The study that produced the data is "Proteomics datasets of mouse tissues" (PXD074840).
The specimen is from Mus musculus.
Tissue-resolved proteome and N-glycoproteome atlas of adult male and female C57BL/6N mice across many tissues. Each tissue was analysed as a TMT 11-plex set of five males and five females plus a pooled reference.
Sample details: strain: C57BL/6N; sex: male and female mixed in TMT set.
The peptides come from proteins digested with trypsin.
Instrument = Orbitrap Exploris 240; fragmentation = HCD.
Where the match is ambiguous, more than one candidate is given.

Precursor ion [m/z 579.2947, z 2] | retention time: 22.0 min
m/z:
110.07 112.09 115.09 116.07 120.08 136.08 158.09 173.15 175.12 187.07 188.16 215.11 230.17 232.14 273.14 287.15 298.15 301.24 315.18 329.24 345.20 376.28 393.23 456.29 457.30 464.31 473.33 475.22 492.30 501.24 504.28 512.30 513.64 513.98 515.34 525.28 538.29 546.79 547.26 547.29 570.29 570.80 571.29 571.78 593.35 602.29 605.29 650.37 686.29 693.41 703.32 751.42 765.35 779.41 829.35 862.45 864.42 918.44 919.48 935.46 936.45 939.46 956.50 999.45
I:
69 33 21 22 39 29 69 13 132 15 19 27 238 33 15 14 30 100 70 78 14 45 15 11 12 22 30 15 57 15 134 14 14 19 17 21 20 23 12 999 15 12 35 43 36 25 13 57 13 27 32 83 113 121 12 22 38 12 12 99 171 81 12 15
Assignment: [TMT6plex]-VYTGEM[Oxidation]GR
Confidence: confident, 99%
Modified residues: a TMT 6/10/11-plex tag on the N-terminus and oxidation on M6
Molecular formula: C46[13C]4H81N12[15N]O16S
Calculated monoisotopic mass: 1156.5749 Da
Mass error: -0.1 ppm
Share of listed intensity explained: 65%
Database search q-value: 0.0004
From protein: NADPH--cytochrome P450 reductase (Por, P37040)
Neutral mass: 1156.575 Da
Assignments: 112.09 -> immonium R-NH3; 136.08 -> immonium Y; 158.09 -> y1-NH3; 175.12 -> y1; 215.11 -> y2-NH3; 230.17 -> intact tag; 232.14 -> y2; 301.24 -> a1; 315.18 -> y3-CH4SO; 329.24 -> b1; 464.31 -> a2; 492.30 -> b2; 501.24 -> y5-CH4SO; 547.29 -> prec-CH4SO(2+); 570.29 -> prec-H2O(2+); 593.35 -> b3; 602.29 -> y6-CH4SO; 650.37 -> b4; 751.42 -> a5; 765.35 -> y7-CH4SO; 779.41 -> b5; 829.35 -> y7; 862.45 -> b6-CH4SO